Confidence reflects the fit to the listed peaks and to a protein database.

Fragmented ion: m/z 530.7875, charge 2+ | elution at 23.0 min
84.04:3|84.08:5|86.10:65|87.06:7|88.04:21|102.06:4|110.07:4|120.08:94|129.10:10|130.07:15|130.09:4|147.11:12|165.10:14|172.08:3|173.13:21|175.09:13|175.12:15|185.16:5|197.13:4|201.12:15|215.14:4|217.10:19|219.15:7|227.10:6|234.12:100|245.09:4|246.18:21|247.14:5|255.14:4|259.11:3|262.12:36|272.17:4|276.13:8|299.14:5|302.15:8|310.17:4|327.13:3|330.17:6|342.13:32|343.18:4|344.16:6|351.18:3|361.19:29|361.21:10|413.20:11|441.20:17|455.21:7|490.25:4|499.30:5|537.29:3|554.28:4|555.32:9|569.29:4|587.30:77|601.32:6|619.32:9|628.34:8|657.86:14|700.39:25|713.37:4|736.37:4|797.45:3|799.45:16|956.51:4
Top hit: NFVIPEDVK, 0.99
Modifications: none
Precursor mass error: +0.4 ppm
Explained intensity: 70%
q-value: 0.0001
Protein: ATPase associated with various cellular activities AAA_3 (Cthe_1054, A3DEA7)
Residues: 264-272
Species: Acetivibrio thermocellus
Stretches of unproven order: N1-F2
Fragment annotation:
imm. E-H2O 84.04
imm. K-NH3 84.08
imm. L/I 86.10
a1 87.06
imm. D 88.04
imm. E 102.06
imm. F 120.08
y1-H2O 129.10
y1-NH3 130.09
y1 147.11
internal FV-CO 219.15
internal PE 227.10
a2 234.12
b2-NH3 245.09
y2 246.18
internal FV 247.14
b2 262.12
internal PED 342.13
b3-H2O 343.18
b3-NH3 344.16
b3 361.19
y3 361.21
internal PEDV 441.20
internal IPED 455.21
y4 490.25
y5-H2O 569.29
y5 587.30
y6 700.39
y7 799.45

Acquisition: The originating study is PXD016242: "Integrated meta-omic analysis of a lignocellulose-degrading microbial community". The peptides result from digestion with trypsin. Acquired on Q Exactive with HCD.